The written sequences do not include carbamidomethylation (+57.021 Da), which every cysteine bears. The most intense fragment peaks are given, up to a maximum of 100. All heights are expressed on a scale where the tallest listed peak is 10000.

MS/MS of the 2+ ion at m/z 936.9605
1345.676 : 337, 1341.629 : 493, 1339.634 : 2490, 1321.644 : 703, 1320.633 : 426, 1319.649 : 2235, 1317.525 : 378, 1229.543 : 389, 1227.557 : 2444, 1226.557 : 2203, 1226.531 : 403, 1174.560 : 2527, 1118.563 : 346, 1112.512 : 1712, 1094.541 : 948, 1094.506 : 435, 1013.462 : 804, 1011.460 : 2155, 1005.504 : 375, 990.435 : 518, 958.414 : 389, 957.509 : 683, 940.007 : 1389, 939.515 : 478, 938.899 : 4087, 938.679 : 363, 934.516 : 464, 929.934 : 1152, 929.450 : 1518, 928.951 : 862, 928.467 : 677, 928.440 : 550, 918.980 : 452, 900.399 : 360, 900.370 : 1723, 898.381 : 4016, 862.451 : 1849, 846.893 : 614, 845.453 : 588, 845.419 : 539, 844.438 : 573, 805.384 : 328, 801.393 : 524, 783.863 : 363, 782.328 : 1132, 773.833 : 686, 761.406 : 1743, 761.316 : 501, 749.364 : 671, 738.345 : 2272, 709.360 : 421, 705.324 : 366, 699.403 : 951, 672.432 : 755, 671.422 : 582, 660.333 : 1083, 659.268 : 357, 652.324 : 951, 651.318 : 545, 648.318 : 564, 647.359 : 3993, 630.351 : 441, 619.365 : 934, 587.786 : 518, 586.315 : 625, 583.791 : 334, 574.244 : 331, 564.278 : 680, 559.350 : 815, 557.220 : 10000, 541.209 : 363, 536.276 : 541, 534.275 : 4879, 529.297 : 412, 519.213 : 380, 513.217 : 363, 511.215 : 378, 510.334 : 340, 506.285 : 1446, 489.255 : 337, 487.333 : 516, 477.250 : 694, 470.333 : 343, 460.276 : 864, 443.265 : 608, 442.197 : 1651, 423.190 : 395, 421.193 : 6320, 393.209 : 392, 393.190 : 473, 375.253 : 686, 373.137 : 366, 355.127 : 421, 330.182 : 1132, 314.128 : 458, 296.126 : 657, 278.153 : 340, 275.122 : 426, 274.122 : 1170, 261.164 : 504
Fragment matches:
y2 +MK	278.153
y4 +AQ	477.250
y5 +S	564.278
y6 +S	651.318
y7 +S	738.345
y8 +C	898.381
y9 +I	1011.460
y10 +T	1112.512
y11 +N	1226.557
y12 +I	1339.634
b2 +LC	274.122
b3 +F	421.193
b4 +L	534.275
b5 +I	647.359
b6 +N	761.406
b7 +T	862.451
y10-18	1094.506
b7-18	844.438
b7-17	845.419
a5	619.365
precursor-17^2+	928.440
y11 isotope	1227.557
Ranking: {"LCFLINTICSSSAQMK": 0.99}
PTMs: only the fixed ones; Order not shown by the fragments: L1-C2, A13-Q14, M15-K16

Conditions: The specimen is from Adineta vaga. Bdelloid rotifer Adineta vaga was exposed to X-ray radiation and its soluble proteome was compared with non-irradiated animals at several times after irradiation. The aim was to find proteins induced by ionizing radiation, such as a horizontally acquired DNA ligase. Recorded for this sample: material: whole animal soluble protein extract. The protease used was trypsin. Mass spectrometer: timsTOF Pro.